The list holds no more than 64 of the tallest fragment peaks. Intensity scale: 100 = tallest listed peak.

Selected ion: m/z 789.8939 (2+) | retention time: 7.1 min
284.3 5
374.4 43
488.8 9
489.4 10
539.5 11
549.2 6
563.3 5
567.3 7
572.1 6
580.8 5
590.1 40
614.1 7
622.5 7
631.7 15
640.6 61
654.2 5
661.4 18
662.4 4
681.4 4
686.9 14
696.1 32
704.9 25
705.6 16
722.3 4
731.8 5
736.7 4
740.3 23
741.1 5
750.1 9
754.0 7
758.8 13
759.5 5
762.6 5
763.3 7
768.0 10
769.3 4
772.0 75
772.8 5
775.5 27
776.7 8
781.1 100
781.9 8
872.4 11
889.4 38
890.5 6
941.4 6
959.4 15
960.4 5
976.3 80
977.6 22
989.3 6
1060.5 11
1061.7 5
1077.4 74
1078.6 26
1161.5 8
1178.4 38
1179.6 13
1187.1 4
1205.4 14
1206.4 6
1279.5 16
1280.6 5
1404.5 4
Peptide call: VAETTTSNNATDAKR, 99%
Modifications: none
Precursor error: +5.5 ppm
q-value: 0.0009
Protein's organism: Lactiplantibacillus plantarum
What each peak is: y3 (374.4), y9++ (488.8), y10++ (539.5), y5-H2O (572.1), y5 (590.1), y12++ (640.6), y6 (661.4), y6 iso1 (662.4), y13++ (704.9), y14++ (740.3), y7 (775.5), y7 iso1 (776.7), precursor-H2O++ (781.1), y8-NH3 (872.4), y8 (889.4), y8 iso1 (890.5), y9-NH3 (959.4), y9-NH3 iso1 (960.4), y9 (976.3), b10 (989.3), y10-NH3 (1060.5), y10-NH3 iso1 (1061.7), y10 (1077.4), y11-NH3 (1161.5), y11 (1178.4), b12 (1205.4), b12 iso1 (1206.4), y12 (1279.5), y12 iso1 (1280.6), b14 (1404.5)

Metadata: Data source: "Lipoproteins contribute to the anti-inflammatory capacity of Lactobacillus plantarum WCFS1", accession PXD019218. The specimen is from Lactiplantibacillus plantarum WCFS1. Sample details: strain: WCFS1; material: culture supernatant proteins; medium: chemically defined medium; extract: TCA precipitation, SDS-PAGE gel slices; genotype: lgt deletion mutant; fraction: gel slice 5. The digest was prepared with trypsin. The instrument in this experiment was LTQ Orbitrap; ions were fragmented by CID. Fragment masses are of low resolution, good to about 0.5 m/z.